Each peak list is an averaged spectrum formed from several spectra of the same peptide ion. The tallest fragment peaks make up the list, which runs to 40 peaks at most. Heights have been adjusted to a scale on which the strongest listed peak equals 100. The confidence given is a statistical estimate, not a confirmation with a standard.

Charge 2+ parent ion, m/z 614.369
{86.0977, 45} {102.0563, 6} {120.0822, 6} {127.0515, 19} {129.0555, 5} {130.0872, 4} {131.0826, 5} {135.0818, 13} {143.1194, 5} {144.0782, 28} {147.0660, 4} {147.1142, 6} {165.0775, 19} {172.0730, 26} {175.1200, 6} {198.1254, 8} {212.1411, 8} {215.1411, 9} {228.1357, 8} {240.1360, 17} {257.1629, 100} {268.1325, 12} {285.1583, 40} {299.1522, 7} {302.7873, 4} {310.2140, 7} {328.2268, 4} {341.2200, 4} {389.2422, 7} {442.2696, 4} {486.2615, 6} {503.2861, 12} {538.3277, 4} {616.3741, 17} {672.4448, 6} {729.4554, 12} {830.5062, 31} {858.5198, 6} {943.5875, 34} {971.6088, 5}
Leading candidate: [+57.0215]-NLLTLLNLEK
Confidence: near certain, 99%
Runners-up: none found
Molecular formula: C55H98N14O17; Theoretical neutral mass: 1226.7234 Da; From protein: Acyl-CoA thioesterase 2 (tesB, P0AGG2)
Ion assignments:
147.1142 → y1
389.2422 → y3
503.2861 → y4
616.3741 → y5
729.4554 → y6
830.5062 → y7
943.5875 → y8
172.0730 → b1
285.1583 → b2
130.0872 → y1-NH3
486.2615 → y4-NH3
268.1325 → b2-NH3
144.0782 → a1
257.1629 → a2
215.1411 → int LT
228.1357 → int LN
310.2140 → int LLT-H2O
328.2268 → int LLT
341.2200 → int LLN
442.2696 → int TLLN
86.0977 → Imm-L/I
102.0563 → Imm-E

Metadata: Sample source (organism): Escherichia coli. Peptide fragmentation: HCD.